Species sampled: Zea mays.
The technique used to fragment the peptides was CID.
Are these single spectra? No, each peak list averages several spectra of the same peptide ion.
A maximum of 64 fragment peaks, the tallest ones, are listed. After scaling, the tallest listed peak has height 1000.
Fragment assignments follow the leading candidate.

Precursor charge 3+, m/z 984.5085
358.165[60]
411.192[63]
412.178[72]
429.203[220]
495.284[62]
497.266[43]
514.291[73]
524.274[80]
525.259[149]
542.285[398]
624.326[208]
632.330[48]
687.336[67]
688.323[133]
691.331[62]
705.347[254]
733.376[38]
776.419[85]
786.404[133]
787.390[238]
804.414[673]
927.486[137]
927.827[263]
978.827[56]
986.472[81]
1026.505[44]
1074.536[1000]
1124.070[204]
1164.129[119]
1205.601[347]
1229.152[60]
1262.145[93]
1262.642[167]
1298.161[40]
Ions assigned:
358.165 b4
411.192 b5-H2O
412.178 b5-NH3
429.203 b5
514.291 a6
524.274 b6-H2O
525.259 b6-NH3
542.285 b6
687.336 b7-H2O
688.323 b7-NH3
705.347 b7
776.419 a8
786.404 b8-H2O
787.390 b8-NH3
804.414 b8
978.827 prec-NH3+++
1074.536 y20++
1124.070 y21++
1205.601 y22++
1262.145 y23++
1262.642 y23++ isotope
Rank 1: TAANAIYVPPSQQGTIDLQSGILHAEEK [0.60]